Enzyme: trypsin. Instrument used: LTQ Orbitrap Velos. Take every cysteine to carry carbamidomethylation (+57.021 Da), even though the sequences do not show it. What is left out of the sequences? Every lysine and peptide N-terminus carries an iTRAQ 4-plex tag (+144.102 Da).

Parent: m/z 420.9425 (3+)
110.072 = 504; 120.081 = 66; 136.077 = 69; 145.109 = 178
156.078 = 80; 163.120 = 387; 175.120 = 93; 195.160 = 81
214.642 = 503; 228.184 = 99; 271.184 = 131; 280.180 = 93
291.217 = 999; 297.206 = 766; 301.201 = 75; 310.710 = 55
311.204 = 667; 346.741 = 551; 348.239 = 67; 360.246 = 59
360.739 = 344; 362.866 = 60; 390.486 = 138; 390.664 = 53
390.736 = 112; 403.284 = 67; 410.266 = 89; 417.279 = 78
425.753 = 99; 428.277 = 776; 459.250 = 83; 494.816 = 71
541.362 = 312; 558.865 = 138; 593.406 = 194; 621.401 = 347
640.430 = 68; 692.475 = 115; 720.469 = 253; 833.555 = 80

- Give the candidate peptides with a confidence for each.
  KGFVLHK
Match confidence: 95%

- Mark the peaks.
  291.217 [y(1)] | 428.277 [y(2)] | 311.204 [b(3)^2] | 110.072 [immonium H] | 214.642 [y(2)^2] | 621.401 [b(3)] | 360.739 [b(4)^2] | 541.362 [y(3)] | 720.469 [b(4)] | 593.406 [a(3)] | 145.109 [intact tag] | 271.184 [y(3)^2] | 692.475 [a(4)] | 410.266 [y(2)-H2O] | 833.555 [b(5)] | 417.279 [b(5)^2] | 640.430 [y(4)] | 120.081 [immonium F]